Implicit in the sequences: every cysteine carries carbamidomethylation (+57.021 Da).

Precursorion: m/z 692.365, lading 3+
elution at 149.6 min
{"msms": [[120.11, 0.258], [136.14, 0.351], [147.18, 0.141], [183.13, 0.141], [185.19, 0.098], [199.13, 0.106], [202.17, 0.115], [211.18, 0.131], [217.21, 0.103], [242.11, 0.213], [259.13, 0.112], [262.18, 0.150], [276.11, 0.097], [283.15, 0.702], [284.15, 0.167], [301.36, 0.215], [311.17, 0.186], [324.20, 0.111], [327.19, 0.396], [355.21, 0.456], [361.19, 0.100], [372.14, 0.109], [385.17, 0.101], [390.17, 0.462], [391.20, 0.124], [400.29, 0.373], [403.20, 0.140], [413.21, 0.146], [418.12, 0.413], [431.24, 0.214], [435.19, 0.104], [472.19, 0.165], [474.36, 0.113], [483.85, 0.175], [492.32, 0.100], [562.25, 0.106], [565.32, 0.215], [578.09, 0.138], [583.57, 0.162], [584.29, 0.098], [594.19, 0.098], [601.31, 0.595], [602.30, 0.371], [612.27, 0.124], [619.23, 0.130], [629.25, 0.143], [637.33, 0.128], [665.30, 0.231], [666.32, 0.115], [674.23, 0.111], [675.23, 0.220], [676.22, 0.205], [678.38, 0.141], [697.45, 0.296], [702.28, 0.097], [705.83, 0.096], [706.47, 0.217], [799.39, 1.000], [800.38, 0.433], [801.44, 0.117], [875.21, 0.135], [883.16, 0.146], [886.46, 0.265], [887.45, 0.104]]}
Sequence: YFPSGIPLLSNSPTPLESR
Assignment confidence: 0.99
Modifications: none
Elemental formula: C95H147N23O29
Monoisotopic mass: 2074.0735 Da
Matched intensity: 44%
Precursor neutral mass: 2074.073 Da
Explained peaks:
120.11: immonium F
136.14: immonium Y
262.18: y2
283.15: a2
311.17: b2
390.17: b3-18
391.20: y3
400.29: y7^2+
584.29: y5-17
601.31: y5
637.33: a6
665.30: b6
666.32: b6 isotope
702.28: y6
705.83: y13^2+
799.39: y7
800.38: y7 isotope
883.16: y17^2+
886.46: y8
887.45: y8 isotope

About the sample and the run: The digest was prepared with trypsin. Precursor fragmentation: HCD. Fragment masses are of low resolution, good to about 0.5 m/z.